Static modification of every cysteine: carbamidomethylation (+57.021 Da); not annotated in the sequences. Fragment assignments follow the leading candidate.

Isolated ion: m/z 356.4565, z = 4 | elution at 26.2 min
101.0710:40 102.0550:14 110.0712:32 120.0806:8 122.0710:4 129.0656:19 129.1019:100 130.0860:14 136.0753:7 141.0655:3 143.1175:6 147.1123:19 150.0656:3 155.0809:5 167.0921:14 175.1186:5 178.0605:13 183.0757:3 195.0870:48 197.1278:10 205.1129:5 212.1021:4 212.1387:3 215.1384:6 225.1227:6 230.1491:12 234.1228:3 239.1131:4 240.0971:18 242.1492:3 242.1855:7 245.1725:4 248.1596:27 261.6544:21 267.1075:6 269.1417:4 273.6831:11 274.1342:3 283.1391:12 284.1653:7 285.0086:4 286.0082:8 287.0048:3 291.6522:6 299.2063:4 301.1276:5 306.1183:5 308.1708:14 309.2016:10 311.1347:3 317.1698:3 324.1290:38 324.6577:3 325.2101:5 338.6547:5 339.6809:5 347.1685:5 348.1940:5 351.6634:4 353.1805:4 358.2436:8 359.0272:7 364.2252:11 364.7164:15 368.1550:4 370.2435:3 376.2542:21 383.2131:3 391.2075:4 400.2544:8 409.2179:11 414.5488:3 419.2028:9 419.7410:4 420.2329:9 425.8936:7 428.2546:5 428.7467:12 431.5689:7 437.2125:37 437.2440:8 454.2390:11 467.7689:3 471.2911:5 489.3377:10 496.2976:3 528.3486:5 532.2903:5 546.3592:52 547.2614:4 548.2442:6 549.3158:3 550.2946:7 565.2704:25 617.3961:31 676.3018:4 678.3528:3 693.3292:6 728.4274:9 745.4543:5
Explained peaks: 101.0710 (imm(Q)), 102.0550 (imm(E)), 110.0712 (imm(H)), 129.1019 (y_1-H2O), 130.0860 (y_1-NH3), 143.1175 (a_2), 147.1123 (y_1), 230.1491 (y_2-H2O), 242.1492 (internal AGL), 245.1725 (y_4++), 248.1596 (y_2), 273.6831 (y_5++), 299.2063 (internal GLK), 306.1183 (internal GHE-H2O), 308.1708 (b_3), 309.2016 (y_6++), 324.1290 (internal GHE), 339.6809 (b_6++), 358.2436 (y_3-H2O), 364.2252 (y_7-H2O++), 364.7164 (y_7-NH3++), 370.2435 (internal AGLK), 376.2542 (y_3), 400.2544 (internal GLKT), 409.2179 (a_4), 419.2028 (b_4-H2O), 428.2546 (y_8-H2O++), 428.7467 (y_8-NH3++), 437.2125 (b_4), 437.2440 (y_12+++), 489.3377 (y_4), 528.3486 (y_5-H2O), 532.2903 (b_5-H2O), 546.3592 (y_5), 549.3158 (y_10-H2O++), 550.2946 (b_5), 617.3961 (y_6), 678.3528 (b_6), 728.4274 (y_7-NH3), 745.4543 (y_7)
Best match: LGHELQQAGLKTK, 99%
Molecular formula: C62H107N19O19
Calculated mass: 1421.7991 Da
Share of listed intensity explained: 60%
Bonds covered: 11 of 12
Protein match: Nuclear mitotic apparatus protein 1 (NUMA1, Q14980)
Residues: 1655-1667
Precursor neutral mass: 1421.797 Da
Order not shown by the fragments: G2-H3

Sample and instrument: Organism(s): Homo sapiens. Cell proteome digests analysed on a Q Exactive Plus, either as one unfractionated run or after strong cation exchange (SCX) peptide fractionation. Sample details: method: strong cation exchange fractionation; extract: strong cation exchange peptide fraction; fraction: SCX fraction X. Enzymatic digestion was performed using trypsin. Fragmented by HCD.